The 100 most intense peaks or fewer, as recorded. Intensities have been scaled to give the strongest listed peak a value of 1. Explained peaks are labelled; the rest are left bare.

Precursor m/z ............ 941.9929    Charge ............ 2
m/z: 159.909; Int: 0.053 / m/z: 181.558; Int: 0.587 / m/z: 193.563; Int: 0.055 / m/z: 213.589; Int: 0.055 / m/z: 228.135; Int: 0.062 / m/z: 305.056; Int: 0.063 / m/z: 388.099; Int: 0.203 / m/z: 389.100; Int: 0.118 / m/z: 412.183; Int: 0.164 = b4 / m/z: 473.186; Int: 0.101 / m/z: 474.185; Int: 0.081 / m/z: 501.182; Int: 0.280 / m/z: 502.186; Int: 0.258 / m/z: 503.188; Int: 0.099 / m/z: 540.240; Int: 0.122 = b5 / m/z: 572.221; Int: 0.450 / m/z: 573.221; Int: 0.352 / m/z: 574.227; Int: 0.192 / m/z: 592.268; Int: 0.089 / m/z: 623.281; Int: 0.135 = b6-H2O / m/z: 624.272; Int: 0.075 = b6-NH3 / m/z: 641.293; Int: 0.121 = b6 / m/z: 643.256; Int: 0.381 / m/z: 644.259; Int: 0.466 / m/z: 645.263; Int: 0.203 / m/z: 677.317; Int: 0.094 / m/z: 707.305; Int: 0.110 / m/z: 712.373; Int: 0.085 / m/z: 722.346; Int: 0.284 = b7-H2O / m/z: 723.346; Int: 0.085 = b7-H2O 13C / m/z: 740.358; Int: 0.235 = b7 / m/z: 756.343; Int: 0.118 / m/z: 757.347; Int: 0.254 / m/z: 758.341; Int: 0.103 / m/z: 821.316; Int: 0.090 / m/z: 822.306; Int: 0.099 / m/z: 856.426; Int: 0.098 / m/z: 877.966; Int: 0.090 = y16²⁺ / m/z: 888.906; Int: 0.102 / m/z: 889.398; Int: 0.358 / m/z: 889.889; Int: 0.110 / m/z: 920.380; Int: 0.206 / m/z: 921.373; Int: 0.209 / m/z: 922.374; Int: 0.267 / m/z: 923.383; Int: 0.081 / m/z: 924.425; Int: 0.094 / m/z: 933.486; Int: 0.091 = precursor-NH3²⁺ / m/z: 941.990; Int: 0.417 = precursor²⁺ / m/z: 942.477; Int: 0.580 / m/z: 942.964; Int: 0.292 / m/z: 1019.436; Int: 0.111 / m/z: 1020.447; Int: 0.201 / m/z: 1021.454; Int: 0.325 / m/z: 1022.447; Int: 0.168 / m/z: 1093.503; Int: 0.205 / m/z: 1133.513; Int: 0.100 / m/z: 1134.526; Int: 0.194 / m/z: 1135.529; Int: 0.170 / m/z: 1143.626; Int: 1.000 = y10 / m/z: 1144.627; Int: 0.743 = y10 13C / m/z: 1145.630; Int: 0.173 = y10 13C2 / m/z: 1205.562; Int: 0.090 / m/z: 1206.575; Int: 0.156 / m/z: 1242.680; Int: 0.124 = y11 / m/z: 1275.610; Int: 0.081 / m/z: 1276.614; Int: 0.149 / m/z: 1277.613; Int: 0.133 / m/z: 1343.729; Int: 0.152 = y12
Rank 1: (cam)-APGEQTVPALNLQNAFR
Match probability: 35%
Precursor neutral mass: 1881.971 Da

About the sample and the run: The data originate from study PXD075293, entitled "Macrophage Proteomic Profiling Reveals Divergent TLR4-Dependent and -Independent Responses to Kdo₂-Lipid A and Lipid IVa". Sampled organism(s): Mus musculus. Conditions of this sample: strain: immortalized bone-marrow-derived macrophages (iBMDM); material: cells; genotype: wild type; treatment: Pam3CSK4 priming then transfected Kdo2-lipid A (double stimulation); time: 6 h priming then 24 h transfection. Enzyme: trypsin. Instrument: LTQ Orbitrap Elite, HCD.